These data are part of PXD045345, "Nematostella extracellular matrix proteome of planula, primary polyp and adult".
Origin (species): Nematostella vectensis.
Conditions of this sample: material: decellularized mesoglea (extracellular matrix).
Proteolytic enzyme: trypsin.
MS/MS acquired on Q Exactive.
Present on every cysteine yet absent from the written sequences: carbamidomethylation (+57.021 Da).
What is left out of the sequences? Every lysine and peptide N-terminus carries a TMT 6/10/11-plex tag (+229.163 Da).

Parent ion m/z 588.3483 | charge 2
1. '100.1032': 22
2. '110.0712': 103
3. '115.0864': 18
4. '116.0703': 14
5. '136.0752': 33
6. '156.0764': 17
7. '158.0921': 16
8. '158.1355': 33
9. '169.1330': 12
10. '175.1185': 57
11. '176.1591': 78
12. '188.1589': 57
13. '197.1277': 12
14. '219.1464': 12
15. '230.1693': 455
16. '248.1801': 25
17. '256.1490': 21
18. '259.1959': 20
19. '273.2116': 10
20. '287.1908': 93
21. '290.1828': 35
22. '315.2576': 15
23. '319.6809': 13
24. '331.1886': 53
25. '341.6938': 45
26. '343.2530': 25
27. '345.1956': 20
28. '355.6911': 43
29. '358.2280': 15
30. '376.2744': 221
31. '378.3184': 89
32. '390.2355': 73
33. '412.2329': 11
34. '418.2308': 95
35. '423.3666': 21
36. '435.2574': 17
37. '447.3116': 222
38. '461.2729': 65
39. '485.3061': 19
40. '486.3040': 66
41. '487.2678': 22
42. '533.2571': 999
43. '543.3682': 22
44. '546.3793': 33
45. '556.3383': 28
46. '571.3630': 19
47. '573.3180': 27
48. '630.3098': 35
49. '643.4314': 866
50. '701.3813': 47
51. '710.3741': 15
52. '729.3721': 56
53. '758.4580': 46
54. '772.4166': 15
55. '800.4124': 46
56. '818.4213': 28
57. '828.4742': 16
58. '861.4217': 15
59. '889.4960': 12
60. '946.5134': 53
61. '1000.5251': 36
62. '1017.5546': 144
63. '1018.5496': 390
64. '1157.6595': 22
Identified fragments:
169.1330	int(PV-CO)
197.1277	int(PV)
230.1693	tag ion
259.1959	a1
287.1908	b1
376.2744	y1
390.2355	a2
418.2308	b2
447.3116	y2
533.2571	b3
546.3793	y3
630.3098	b4
643.4314	y4
701.3813	a5
729.3721	b5
758.4580	y5
772.4166	a6
800.4124	b6
889.4960	y6
Rank 1: GMDPVAK (0.99)
Modifications: only the fixed ones
Molecular formula: C46[13C]8H92N10[15N]2O14S
Theoretical neutral mass: 1174.6786 Da
Cleavages seen: 6 of 6
Source protein: Exportin-T (NEMVEDRAFT_v1g241098, A7RW43)
Position in protein: 300-306
Observed mass: 1174.682 Da